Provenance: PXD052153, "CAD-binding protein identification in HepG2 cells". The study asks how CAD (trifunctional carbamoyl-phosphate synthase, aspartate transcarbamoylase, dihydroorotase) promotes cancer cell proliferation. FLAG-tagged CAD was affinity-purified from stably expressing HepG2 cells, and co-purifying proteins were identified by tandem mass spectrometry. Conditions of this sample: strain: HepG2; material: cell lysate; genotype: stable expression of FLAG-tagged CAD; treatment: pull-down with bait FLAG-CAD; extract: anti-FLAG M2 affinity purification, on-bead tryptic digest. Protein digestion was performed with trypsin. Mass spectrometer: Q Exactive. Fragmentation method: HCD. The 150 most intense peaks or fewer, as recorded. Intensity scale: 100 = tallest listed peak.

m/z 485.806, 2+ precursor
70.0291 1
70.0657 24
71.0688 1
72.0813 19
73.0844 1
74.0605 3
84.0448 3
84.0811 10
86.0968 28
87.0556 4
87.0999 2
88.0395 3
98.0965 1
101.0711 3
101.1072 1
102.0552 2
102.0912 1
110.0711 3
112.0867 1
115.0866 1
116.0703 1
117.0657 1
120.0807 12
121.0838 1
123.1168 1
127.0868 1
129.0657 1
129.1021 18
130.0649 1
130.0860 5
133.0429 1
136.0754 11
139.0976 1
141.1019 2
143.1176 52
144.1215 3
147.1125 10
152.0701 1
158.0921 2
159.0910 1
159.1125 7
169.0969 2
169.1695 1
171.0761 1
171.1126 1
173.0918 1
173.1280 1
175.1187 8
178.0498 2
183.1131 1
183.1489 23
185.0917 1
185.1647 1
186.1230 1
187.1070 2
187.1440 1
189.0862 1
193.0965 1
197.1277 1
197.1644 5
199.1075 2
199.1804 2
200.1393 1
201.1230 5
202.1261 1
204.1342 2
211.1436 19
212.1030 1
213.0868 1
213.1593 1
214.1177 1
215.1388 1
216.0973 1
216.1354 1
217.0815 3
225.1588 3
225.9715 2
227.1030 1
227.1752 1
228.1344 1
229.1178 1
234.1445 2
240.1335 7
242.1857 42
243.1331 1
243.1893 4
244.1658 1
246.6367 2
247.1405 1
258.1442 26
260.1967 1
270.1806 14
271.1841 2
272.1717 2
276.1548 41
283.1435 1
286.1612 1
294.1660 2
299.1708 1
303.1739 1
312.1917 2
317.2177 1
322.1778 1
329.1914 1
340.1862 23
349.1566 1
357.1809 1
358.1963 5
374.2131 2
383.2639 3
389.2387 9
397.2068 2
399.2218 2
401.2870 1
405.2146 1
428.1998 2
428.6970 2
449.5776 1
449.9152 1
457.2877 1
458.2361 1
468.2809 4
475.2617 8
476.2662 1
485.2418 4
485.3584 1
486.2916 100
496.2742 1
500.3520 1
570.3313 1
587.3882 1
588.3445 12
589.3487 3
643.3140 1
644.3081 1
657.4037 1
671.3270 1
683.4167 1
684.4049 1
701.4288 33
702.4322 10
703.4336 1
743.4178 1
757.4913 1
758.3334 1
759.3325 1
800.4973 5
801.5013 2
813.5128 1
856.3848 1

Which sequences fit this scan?
[Carbamidomethyl]-LVIITAGAR
ID confidence: 85%
Lower-ranked matches: -

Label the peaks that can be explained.
- 175.1187: y1
- 303.1739: y3
- 374.2131: y4
- 475.2617: y5
- 588.3445: y6
- 701.4288: y7
- 800.4973: y8
- 171.1126: b1
- 270.1806: b2
- 383.2639: b3
- 158.0921: y1-NH3
- 458.2361: y5-NH3
- 570.3313: y6-H2O
- 286.1612: y6-NH3++
- 683.4167: y7-H2O
- 684.4049: y7-NH3
- 143.1176: a1
- 242.1857: a2
- 72.0813: immonium V
- 74.0605: immonium T
- 86.0968: immonium L/I
- 112.0867: immonium R-NH3
- 73.0844: immonium V 13C
- 87.0999: immonium L/I 13C
- 144.1215: a1 13C
- 243.1893: a2 13C
- 271.1841: b2 13C
- 476.2662: y5 13C
- 589.3487: y6 13C
- 702.4322: y7 13C
- 703.4336: y7 13C2
- 801.5013: y8 13C

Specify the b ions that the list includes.
b1, b2 and b3.

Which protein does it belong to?
L-lactate dehydrogenase A-like 6A (LDHAL6A, Q6ZMR3), residues 91 to 99; the same sequence is also encoded elsewhere (other genes: 2).